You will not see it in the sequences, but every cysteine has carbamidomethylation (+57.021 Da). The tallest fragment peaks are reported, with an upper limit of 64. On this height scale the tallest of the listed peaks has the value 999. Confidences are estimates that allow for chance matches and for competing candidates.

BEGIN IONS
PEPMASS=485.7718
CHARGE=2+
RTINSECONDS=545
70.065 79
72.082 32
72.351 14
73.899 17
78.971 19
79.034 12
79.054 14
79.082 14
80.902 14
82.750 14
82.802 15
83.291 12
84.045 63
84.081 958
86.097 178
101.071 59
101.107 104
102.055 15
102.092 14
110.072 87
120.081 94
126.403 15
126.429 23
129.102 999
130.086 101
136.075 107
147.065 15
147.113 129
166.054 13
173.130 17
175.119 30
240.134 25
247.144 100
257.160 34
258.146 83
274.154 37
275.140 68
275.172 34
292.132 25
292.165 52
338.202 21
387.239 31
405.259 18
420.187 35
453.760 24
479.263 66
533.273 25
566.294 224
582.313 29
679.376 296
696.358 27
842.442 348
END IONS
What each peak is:
y1 +K 147.113
y2 +Q 275.172
y4 +GF 479.263
y4^2+ 240.134
y5 +S 566.294
y6 +I 679.376
y7 +Y 842.442
b2 +KY 292.165
y1-H2O 129.102
y1-NH3 130.086
y2-H2O 257.160
y2-NH3 258.146
b2-H2O 274.154
b2-NH3 275.140
b3-H2O 387.239
a1 101.107
int(SGF) 292.132
int(SGFQ) 420.187
imm Q-NH3 84.045
imm K-NH3 84.081
imm L/I 86.097
imm Q 101.071
imm F 120.081
imm Y 136.075
Assignment: KYISGFQK (confidence 99%)
Precursor error: +0.7 ppm | Cleavages seen: 6 of 7 | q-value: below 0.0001 | Species: Sordaria macrospora

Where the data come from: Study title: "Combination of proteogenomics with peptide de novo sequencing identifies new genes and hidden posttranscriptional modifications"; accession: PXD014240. The origin of the sample is Sordaria macrospora. Experimental condition: strain: R19027 (wild type); genotype: wild type; genome: PRJNA391581; material: mycelium; time: 7 days; medium: BMM liquid medium; method: trypsin digestion, pH 8. Proteolysis: trypsin.